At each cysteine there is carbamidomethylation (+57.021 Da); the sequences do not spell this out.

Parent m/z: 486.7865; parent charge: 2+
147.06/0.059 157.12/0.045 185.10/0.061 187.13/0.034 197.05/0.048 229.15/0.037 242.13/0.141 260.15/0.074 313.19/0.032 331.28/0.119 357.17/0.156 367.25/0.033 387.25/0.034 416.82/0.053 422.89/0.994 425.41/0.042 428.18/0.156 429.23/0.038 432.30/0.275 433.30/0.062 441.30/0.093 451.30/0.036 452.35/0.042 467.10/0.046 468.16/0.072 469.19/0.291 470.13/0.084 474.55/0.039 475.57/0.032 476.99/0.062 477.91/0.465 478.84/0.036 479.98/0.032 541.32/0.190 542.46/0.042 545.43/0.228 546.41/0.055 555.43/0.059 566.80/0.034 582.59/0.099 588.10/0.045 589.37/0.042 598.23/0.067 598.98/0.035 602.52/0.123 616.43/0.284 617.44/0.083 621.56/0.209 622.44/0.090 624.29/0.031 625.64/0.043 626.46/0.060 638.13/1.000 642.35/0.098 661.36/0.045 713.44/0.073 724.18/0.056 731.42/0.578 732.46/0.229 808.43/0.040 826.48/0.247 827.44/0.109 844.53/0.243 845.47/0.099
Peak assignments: y1 = 147.06, y2 = 260.15, y3 = 331.28, y4 = 432.30, y5 = 545.43, y6 = 616.43, y7 = 731.42, y8 = 844.53, y8++ = 422.89, b3 = 242.13, b4 = 357.17, b5 = 428.18, b6 = 541.32, b7 = 642.35, b9 = 826.48, y3-H2O = 313.19, b7-H2O = 624.29, b9-H2O = 808.43, prec-H2O++ = 477.91, b5 iso1 = 429.23, y4 iso1 = 433.30, b6 iso1 = 542.46, y5 iso1 = 546.41, y6 iso1 = 617.44, y7 iso1 = 732.46, b9 iso1 = 827.44, y8 iso1 = 845.47
Sequences that fit:
1. GALDALTALK - 99%
Molecular formula: C43H77N11O14 | Theoretical neutral mass: 971.5651 Da | Mass error: -6.9 ppm | Share of listed intensity explained: 61% | Bond coverage: 8 of 9 | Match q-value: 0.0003 | Protein match: Uncharacterized protein (CHLRE_10g466400v5, A0A2K3DCA4) | Residues: 221-230 | Order not shown by the fragments: G1-A2

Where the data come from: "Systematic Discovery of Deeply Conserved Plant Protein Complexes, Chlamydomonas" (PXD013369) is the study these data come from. Sample source (organism): Chlamydomonas reinhardtii. Experimental condition: run type: fraction series; strain: UTEX 2337 (cell wall-less); material: whole cells; extract: nuclear extract (CelLytic PN kit); method: size exclusion fractionation (BioSep-SEC-s4000), Orbitrap Fusion; fraction: 34. Digestion: trypsin. Fragments were measured at unit resolution, so match them within 0.5 m/z.